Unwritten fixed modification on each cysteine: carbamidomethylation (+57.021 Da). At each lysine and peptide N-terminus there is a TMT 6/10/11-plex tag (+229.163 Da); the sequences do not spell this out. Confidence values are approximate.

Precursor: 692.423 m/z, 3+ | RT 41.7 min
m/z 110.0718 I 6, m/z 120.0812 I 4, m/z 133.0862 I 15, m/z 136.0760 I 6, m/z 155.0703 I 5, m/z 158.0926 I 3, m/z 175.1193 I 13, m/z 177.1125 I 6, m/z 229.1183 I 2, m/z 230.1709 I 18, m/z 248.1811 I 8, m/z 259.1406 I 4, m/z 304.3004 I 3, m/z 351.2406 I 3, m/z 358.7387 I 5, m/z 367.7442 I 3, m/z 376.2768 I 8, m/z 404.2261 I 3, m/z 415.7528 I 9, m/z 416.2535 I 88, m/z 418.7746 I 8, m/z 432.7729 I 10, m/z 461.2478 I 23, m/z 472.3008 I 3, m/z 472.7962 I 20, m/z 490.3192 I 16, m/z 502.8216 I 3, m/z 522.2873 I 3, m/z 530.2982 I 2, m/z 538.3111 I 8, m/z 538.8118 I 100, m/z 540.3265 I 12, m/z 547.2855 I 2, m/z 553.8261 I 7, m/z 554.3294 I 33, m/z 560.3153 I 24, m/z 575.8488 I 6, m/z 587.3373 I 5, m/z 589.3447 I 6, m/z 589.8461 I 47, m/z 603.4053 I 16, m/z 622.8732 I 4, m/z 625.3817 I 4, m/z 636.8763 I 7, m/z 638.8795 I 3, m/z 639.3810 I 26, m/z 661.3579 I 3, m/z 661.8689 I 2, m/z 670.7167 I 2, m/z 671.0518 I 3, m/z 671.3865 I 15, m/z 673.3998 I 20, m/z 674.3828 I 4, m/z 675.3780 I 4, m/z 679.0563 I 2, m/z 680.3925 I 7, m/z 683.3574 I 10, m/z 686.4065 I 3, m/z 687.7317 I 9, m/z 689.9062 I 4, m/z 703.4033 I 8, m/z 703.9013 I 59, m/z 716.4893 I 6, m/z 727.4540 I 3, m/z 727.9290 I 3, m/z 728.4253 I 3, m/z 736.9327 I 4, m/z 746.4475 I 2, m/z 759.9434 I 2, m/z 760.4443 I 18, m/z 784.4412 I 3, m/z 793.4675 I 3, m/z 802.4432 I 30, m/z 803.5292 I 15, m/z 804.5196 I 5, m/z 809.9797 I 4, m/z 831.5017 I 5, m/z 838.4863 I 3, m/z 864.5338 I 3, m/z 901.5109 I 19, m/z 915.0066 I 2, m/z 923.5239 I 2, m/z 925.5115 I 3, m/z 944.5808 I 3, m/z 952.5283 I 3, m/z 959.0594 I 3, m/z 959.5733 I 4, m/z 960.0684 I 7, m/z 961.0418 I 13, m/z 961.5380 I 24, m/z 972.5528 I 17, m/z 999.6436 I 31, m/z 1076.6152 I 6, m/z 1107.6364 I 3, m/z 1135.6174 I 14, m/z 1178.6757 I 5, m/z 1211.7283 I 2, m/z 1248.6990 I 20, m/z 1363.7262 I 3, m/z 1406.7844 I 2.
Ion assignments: imm Y = 136.0760; whole tag = 230.1709; b2++ = 351.2406; y1 = 376.2768; b3++ = 432.7729; b4-H2O++ = 472.3008; y2 = 490.3192; b5-NH3++ = 530.2982; b5++ = 538.8118; b6++ = 587.3373; y3 = 603.4053; b7++ = 636.8763; b8-H2O++ = 671.3865; b8++ = 680.3925; y4 = 716.4893; b9-H2O++ = 727.9290; b9-NH3++ = 728.4253; b9++ = 736.9327; b10++ = 793.4675; y5 = 803.5292; b3 = 864.5338; y7 = 999.6436; b5 = 1076.6152; y9 = 1211.7283
First choice: KNYPDPVSIINK (99%)
Formula: C87[13C]12H162N19[15N]3O25
Theoretical neutral mass: 2074.2395 Da
Intensity explained: 27%
Bonds covered: 9 of 11
Protein: Isoleucine--tRNA ligase, cytoplasmic (Iars1, F1LS86)
Residues: 606-617
Measured neutral mass: 2074.247 Da

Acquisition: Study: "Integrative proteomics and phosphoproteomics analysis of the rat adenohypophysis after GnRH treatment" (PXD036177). The sample was prepared from Rattus norvegicus. Sample conditions: material: adenohypophysis; multiplexed conditions: negative control and GnRH (gonadorelin) treated. Proteins were subjected to digestion with trypsin. Mass spectrometer: Q Exactive HF. Fragmentation method: HCD.